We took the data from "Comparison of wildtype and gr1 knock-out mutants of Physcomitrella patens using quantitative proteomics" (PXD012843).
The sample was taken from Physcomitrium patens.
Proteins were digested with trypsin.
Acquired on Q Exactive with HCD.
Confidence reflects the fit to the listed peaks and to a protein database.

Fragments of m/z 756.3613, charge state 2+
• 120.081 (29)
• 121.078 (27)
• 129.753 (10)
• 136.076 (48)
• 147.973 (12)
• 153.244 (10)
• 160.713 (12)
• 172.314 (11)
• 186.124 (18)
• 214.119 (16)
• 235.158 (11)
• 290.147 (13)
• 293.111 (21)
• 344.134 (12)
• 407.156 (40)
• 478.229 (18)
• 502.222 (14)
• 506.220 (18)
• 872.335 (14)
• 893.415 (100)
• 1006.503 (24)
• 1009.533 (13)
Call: YENVIPFFPDDR, probability 99%
Modified residues: none
Formula: C71H98N16O21
Precursor mass error: -0.8 ppm
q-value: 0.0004
Taxon: Physcomitrium patens
Neutral mass: 1510.708 Da
Order not fixed by the main ion series: Y1-E2, P6-F8, P9-D10, D11-R12
Assigned peaks:
893.415  y7
136.076  immonium Y
407.156  b3
120.081  immonium F
1006.503  y8
293.111  b2
186.124  int. NV-CO
506.220  b4
478.229  a4
214.119  int. NV
502.222  y4
290.147  y2